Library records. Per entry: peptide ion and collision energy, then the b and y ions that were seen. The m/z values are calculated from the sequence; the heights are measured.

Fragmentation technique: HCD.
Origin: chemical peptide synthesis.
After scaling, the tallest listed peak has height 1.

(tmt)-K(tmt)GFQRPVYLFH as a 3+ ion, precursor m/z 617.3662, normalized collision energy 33
156.077=1.00 y1
294.218=0.01 b1++
303.145=0.13 y2
416.229=0.01 y3
460.292=0.01 b4++
538.342=0.06 b5++
587.428=0.02 b1
636.403=0.08 b7++
717.935=0.28 b8++
774.477=0.37 b9++
848.011=0.32 b10++

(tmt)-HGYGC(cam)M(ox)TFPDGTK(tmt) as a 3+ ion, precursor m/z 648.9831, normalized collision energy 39
294.161=0.04 b3++
322.671=0.16 b4++
367.229=0.24 b1
373.716=0.22 y5++
376.276=0.32 y1
402.687=0.48 b5++
424.251=0.19 b2
447.250=0.02 y6++
476.204=0.18 b6++
477.323=0.11 y2
526.728=0.04 b7++
534.345=0.85 y3
587.314=0.24 b3
644.335=0.37 b4
649.372=0.68 y4
746.425=1.00 y5
804.366=0.23 b5
893.493=0.04 y6
951.401=0.02 b6
994.541=0.01 y7
1052.449=0.02 b7
1141.576=0.01 y8

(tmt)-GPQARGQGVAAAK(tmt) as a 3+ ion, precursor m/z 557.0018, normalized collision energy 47
287.192=0.55 b1
370.224=0.12 b5++
376.276=1.00 y1
384.244=0.07 b2
398.735=0.08 b6++
447.313=0.77 y2
491.275=0.20 b8++
512.303=0.76 b3
518.350=0.69 y3
540.809=0.30 b9++
576.328=0.39 b10++
583.340=0.48 b4
589.387=0.99 y4
611.846=0.25 b11++
647.365=0.07 b12++
688.456=0.12 y5
691.907=0.09 y12++
745.477=0.36 y6
796.463=0.08 b6
930.557=0.14 y8
1151.648=0.09 b10

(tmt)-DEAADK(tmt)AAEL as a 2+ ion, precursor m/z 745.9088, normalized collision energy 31
345.197=0.26 b1
474.240=0.22 b2
544.803=0.17 b6++
545.277=0.18 b3
580.322=0.41 b7++
615.840=0.56 b8++
680.361=1.00 b9++
731.341=0.64 b5
760.477=0.56 y5
875.504=0.07 y6
946.541=0.08 y7
1017.578=0.11 y8
1146.620=0.13 y9

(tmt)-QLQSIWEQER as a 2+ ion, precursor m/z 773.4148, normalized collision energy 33
175.119=0.69 y1
304.162=0.07 y2
358.229=1.00 b1
432.220=0.45 y3
471.313=0.43 b2
561.263=0.11 y4
599.371=0.46 b3
686.403=0.56 b4
747.342=0.30 y5
799.488=0.81 b5
860.426=0.14 y6
947.458=0.43 y7
985.567=0.38 b6
1075.517=0.42 y8
1114.609=0.40 b7
1188.601=0.78 y9
1242.668=0.12 b8
1371.711=0.22 b9

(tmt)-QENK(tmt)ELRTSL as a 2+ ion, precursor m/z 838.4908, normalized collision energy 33
358.229=0.30 b1
476.283=0.21 y4
487.271=0.28 b2
538.337=0.06 y7++
544.311=0.06 b5++
589.367=1.00 y5
595.359=0.39 y8++
600.853=0.09 b6++
601.314=0.12 b3
659.880=0.14 y9++
678.904=0.61 b7++
718.409=0.08 y6
729.427=0.28 b8++
772.943=0.41 b9++
958.572=0.08 b4
1075.667=0.06 y7
1087.615=0.64 b5
1189.710=0.17 y8
1318.753=0.19 y9
1457.848=0.06 b8

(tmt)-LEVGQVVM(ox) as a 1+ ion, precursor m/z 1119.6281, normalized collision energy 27
265.122=0.04 y2
343.254=0.11 b1
364.190=0.01 y3
472.297=0.29 b2
549.270=0.02 y5
571.365=0.37 b3
628.387=0.15 b4
648.339=0.04 y6
756.445=0.57 b5
777.381=0.04 y7
855.514=1.00 b6
954.582=0.97 b7

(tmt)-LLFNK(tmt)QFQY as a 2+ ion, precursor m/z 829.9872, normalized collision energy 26
310.140=0.02 y2
343.254=0.21 b1
456.338=0.19 b2
457.208=0.02 y3
537.857=0.07 b5++
585.267=0.01 y4
601.887=0.22 b6++
603.407=0.10 b3
675.421=0.36 b7++
739.450=1.00 b8++
942.525=0.06 y5
1056.568=0.12 y6
1202.766=0.03 b6
1203.636=0.17 y7
1316.720=0.24 y8
1349.835=0.03 b7

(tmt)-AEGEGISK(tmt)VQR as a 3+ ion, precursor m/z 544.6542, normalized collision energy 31
175.119=0.46 y1
301.207=0.08 b1
430.250=0.15 b2
508.824=0.54 y7++
601.856=0.38 y9++
615.858=0.46 b8++
616.314=0.31 b4
665.393=0.54 b9++
666.378=0.23 y10++
673.335=0.46 b5
729.422=1.00 b10++
786.419=0.08 b6